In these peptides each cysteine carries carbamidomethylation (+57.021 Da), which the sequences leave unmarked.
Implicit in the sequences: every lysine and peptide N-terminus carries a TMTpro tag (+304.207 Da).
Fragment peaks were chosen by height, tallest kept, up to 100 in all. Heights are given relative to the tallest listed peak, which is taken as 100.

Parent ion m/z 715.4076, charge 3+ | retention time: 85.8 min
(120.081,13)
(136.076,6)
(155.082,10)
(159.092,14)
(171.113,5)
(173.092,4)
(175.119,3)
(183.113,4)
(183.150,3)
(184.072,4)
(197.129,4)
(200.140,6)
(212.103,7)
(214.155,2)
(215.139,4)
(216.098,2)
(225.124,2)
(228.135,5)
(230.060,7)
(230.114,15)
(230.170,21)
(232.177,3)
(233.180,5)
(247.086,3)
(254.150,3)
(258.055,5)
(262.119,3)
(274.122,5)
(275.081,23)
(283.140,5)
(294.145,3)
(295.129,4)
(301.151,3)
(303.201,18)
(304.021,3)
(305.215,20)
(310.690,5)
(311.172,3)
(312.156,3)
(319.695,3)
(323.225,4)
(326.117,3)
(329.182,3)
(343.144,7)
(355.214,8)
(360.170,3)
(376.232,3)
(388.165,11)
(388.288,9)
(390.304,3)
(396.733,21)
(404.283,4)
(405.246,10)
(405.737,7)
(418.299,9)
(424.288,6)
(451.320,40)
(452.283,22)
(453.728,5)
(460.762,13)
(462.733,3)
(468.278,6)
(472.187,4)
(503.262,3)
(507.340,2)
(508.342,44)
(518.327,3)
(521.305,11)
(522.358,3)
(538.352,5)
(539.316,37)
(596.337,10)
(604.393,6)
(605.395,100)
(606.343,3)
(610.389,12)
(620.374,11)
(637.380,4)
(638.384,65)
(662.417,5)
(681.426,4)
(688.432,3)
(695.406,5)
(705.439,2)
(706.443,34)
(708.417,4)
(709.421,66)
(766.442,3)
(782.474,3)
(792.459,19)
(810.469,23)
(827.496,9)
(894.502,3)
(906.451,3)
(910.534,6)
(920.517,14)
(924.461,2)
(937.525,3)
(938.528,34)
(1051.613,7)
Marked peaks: 451.320 y1 +K, 508.342 y2 +G, 605.395 y3 +P, 303.201 y3^2, 706.443 y4 +T, 452.283 b1 +F, 539.316 b2 +S, 638.384 b3 +V, 709.421 b4 +A, 810.469 b5 +T, 938.528 b6 +Q, 1051.613 b7 +I, 688.432 y4-H2O, 521.305 b2-H2O, 620.374 b3-H2O, 792.459 b5-H2O, 920.517 b6-H2O, 424.288 a1, 610.389 a3, 681.426 a4, 782.474 a5, 910.534 a6, 155.082 internal-PG, 171.113 internal-VA, 173.092 internal-AT, 197.129 internal-IT-H2O, 200.140 internal-NI-CO, 212.103 internal-TQ-H2O, 215.139 internal-IT, 228.135 internal-NI, 230.114 internal-TQ, 247.086 internal-CN-CO, 274.122 internal-IC, 275.081 internal-CN, 283.140 internal-ATQ-H2O, 301.151 internal-ATQ, 311.172 internal-NIT-H2O, 329.182 internal-NIT, 388.165 internal-ICN, 120.081 immonium F, 305.215 tag ion
Assignment: FSVATQICNITPGK
Match confidence: very high
Not ruled out: -
Molecular formula: C83[13C]14H160N20[15N]4O27S
Calculated monoisotopic mass: 2143.1957 Da
Matched intensity: 70%
Cleavages seen: 11 of 13
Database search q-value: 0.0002
Observed mass: 2143.201 Da

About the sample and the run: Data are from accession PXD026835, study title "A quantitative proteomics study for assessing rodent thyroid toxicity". The biological material was derived from Rattus norvegicus. Cleaved with trypsin. The fragmentation method was HCD, and the measurements were made on Q Exactive HF.